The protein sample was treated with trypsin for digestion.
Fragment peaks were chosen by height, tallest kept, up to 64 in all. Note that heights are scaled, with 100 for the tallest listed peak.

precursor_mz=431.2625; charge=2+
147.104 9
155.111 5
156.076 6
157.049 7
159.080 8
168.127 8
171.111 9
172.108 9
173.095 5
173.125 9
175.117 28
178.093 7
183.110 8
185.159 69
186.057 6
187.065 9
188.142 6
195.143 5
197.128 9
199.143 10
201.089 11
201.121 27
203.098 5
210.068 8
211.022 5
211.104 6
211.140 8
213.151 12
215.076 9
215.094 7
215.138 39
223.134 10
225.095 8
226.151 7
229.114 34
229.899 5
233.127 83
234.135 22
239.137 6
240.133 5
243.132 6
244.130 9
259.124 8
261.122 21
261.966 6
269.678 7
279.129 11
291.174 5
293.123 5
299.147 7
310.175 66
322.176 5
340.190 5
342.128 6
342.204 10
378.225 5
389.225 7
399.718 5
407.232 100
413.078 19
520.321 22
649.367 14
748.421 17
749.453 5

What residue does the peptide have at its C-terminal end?
Lysine (K)

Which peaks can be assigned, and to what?
ion	m/z
y2	310.175
y3	407.232
y4	520.321
y5	649.367
y6	748.421
b2	213.151
b3	342.204
y3-H2O	389.225
b2-H2O	195.143
a2	185.159
ELP-H2O internal	322.176
ELP internal	340.190

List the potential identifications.
IVELPYK
Est. probability: 99%

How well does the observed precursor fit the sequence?
The error is +11.2 ppm, given a calculated m/z of 431.2577.

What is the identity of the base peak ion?
At m/z 407.232 the ion is y3, which denotes the last 3 residues (PYK), charge 1+.

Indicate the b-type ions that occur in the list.
b2 and b3.

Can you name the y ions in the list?
y2, y3, y4, y5 and y6.